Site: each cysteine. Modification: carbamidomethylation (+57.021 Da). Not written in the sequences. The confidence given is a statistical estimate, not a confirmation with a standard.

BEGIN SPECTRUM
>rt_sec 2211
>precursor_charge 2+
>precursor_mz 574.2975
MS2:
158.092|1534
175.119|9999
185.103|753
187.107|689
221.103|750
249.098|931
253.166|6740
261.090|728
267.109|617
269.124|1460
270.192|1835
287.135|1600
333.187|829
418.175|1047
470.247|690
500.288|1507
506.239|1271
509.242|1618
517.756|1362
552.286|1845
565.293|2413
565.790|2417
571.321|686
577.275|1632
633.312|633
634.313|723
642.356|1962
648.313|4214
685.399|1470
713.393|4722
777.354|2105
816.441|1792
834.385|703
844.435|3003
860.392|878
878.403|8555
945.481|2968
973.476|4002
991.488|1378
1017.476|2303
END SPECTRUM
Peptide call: IRTEAAAMER
Reliability: 99%
Modified residues: none; Elemental formula: C46H82N16O16S; Intensity explained: 86%; Cleavages seen: 9 of 9; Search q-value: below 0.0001; Protein: Rubrerythrin diiron-binding domain-containing protein (SPO3842, Q5LLS9); Protein positions: 105-114; Stretches of unproven order: none
What each peak is: 158.09 [y1-NH3+]; 175.12 [y1+]; 253.17 [b2-NH3+]; 261.09 [internal ME]; 270.19 [b2+]; 287.14 [y2-NH3+]; 418.18 [y3-NH3+]; 500.29 [b4+]; 506.24 [y4+]; 509.24 [y9-NH3++]; 517.76 [y9++]; 565.29 [precursor-H2O++]; 565.79 [precursor-NH3++]; 571.32 [b5+]; 577.28 [y5+]; 642.36 [b6+]; 648.31 [y6+]; 685.40 [a7+]; 713.39 [b7+]; 777.35 [y7+]; 816.44 [a8+]; 844.44 [b8+]; 860.39 [y8-H2O+]; 878.40 [y8+]; 945.48 [a9+]; 973.48 [b9+]; 1017.48 [y9-NH3+]

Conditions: Organisms in this study: Alteromonas macleodii and Ruegeria pomeroyi DSS-3. Sample details: strain: DSS-3; material: cells; medium: glucose + acetate. Proteolysis: trypsin. The mass spectrometer used for acquisition was Orbitrap Fusion.